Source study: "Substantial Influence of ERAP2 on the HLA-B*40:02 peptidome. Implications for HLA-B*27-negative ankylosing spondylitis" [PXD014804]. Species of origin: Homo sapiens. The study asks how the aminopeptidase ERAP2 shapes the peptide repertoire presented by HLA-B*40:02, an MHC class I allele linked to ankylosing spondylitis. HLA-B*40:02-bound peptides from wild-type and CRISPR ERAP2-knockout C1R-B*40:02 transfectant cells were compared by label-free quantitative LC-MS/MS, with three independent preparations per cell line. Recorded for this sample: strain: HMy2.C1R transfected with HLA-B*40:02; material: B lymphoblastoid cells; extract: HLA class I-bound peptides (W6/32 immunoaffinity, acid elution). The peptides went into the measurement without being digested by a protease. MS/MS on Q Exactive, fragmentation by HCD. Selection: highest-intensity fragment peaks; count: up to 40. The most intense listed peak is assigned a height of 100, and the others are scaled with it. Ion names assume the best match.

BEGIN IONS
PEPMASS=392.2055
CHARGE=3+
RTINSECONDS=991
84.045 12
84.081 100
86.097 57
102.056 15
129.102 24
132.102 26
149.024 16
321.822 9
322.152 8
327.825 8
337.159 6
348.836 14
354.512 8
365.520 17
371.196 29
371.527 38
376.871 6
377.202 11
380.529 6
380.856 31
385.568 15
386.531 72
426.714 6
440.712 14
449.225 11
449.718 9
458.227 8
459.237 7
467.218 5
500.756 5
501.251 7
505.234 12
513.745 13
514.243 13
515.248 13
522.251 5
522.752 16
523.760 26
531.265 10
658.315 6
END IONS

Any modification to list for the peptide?
None to report.

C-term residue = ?
L/I, that is, leucine or isoleucine.

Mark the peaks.
y(1) (132.10) | y(8)++ (459.24) | y(9)++ (523.76) | b(4) (458.23) | b(6) (658.32) | b(9)++ (522.25) | y(9)-NH3++ (515.25) | b(8)-H2O++ (449.23) | b(8)-NH3++ (449.72) | b(9)-NH3++ (513.75) | prec-NH3+++ (386.53) | immonium E-H2O (84.05) | immonium K-NH3 (84.08) | immonium L/I (86.10) | immonium E (102.06) | b(9)-NH3++ iso1 (514.24)

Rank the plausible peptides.
KEAEEAEKQL, 90%; alternatively QSEIEAKQEI, 10%
The fragments do not clearly separate these candidates.

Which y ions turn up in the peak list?
y1, y8 and y9.